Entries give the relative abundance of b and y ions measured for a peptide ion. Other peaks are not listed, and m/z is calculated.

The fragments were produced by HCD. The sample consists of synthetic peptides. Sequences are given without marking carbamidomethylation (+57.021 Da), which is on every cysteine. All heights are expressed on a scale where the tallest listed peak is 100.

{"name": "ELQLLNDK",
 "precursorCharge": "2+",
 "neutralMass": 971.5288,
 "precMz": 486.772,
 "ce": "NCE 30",
 "mz": [489.267, 602.351, 376.183, 147.113, 730.409, 262.140, 243.134, 371.193],
 "h": [100, 99, 82, 65, 56, 38, 22, 12],
 "assignment": ["y4", "y5", "y3", "y1", "y6", "y2", "b2", "b3"]}

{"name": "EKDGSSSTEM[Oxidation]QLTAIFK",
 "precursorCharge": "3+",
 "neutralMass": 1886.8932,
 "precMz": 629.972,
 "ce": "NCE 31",
 "mz": [579.350, 294.181, 692.434, 820.493, 967.528, 147.113, 484.268, 478.302, 921.380, 407.265, 1096.571, 655.282, 792.337, 534.711, 691.289, 258.145, 604.257, 1068.415, 461.193, 517.225, 1196.474],
 "h": [100, 78, 66, 60, 37, 36, 26, 24, 22, 20, 12, 11, 11, 10, 9, 5, 5, 4, 3, 3, 3],
 "assignment": ["y5", "y2", "y6", "y7", "y8", "y1", "y8++", "y4", "b9", "y3", "y9", "b12++", "b8", "b10++", "b7", "b2", "b6", "b10", "b9++", "b5", "b11"]}

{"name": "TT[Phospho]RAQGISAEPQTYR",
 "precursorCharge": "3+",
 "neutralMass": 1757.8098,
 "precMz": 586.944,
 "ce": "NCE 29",
 "mz": [664.341, 332.674, 951.453, 793.384, 695.287, 864.421, 808.371, 567.289, 439.230, 338.182, 638.266, 966.440, 1095.483, 175.119, 448.205, 348.147, 404.689, 483.724, 895.403, 510.207],
 "h": [100, 35, 26, 13, 12, 12, 8, 7, 6, 4, 4, 4, 4, 3, 3, 2, 2, 2, 2, 1],
 "assignment": ["y5", "y5++", "y8", "y6", "b6", "y7", "b7", "y4", "y3", "y2", "b5", "b9", "b10", "y1", "b8++", "b6++", "b7++", "b9++", "b8", "b4"]}

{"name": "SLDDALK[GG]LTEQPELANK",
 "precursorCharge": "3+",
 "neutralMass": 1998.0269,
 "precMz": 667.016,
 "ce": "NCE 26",
 "mz": [671.372, 899.963, 201.123, 692.875, 1029.521, 749.417, 928.473, 1142.605, 336.190, 799.431, 842.449, 332.193, 502.214, 316.150, 784.936, 261.156, 857.436, 615.298, 970.520, 445.277, 431.177, 1071.568, 1200.611, 147.113, 515.264, 571.806, 574.320, 664.838, 1328.669, 536.288, 1384.743, 464.740, 600.809, 834.428, 956.505, 400.219, 429.222],
 "h": [100, 82, 38, 33, 31, 27, 24, 23, 22, 19, 13, 12, 12, 11, 11, 10, 10, 9, 9, 8, 7, 5, 5, 4, 4, 4, 4, 4, 4, 3, 3, 2, 2, 2, 2, 1, 1],
 "assignment": ["y6", "y15++", "b2", "y11++", "y9", "y12++", "y8", "y10", "y6++", "y7", "y14++", "y3", "b5", "b3", "y13++", "y2", "b7", "b6", "b8", "y4", "b4", "b9", "b10", "y1", "y9++", "y10++", "y5", "b11++", "b11", "b9++", "y11", "y8++", "b10++", "b14++", "y16++", "y7++", "b7++"]}

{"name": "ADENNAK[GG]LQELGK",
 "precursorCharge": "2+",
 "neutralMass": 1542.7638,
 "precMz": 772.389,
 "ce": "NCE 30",
 "mz": [687.404, 204.134, 929.541, 1000.579, 574.320, 317.218, 446.261, 1114.621, 187.071, 147.113, 544.200, 615.237, 1228.664, 679.357, 857.375, 316.114, 430.157, 557.814, 614.836, 970.459, 1340.644, 736.871, 1227.560, 500.793],
 "h": [100, 92, 68, 55, 51, 48, 48, 35, 26, 21, 19, 18, 17, 16, 15, 14, 12, 12, 12, 11, 11, 8, 6, 5],
 "assignment": ["y6", "y2", "y7", "y8", "y5", "y3", "y4", "y9", "b2", "y1", "b5", "b6", "y10", "y11++", "b7", "b3", "b4", "y9++", "y10++", "b8", "b11", "y12++", "b10", "y8++"]}

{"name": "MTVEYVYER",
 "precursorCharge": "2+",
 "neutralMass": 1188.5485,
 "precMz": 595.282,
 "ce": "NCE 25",
 "mz": [858.399, 957.468, 729.357, 233.095, 566.293, 1058.515, 467.225, 461.206, 479.237, 332.164, 175.119, 304.162, 529.761, 624.270, 723.338, 365.182],
 "h": [100, 96, 86, 54, 35, 35, 31, 15, 11, 9, 7, 5, 4, 4, 2, 1],
 "assignment": ["y6", "y7", "y5", "b2", "y4", "y8", "y3", "b4", "y7++", "b3", "y1", "y2", "y8++", "b5", "b6", "y5++"]}

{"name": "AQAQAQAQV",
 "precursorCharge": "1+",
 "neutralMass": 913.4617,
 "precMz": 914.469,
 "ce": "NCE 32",
 "mz": [200.103, 271.140, 399.199, 470.236, 598.294, 669.331, 246.145, 317.182, 445.241, 516.278, 797.390],
 "h": [100, 65, 50, 48, 17, 14, 11, 7, 6, 4, 2],
 "assignment": ["b2", "b3", "b4", "b5", "b6", "b7", "y2", "y3", "y4", "y5", "b8"]}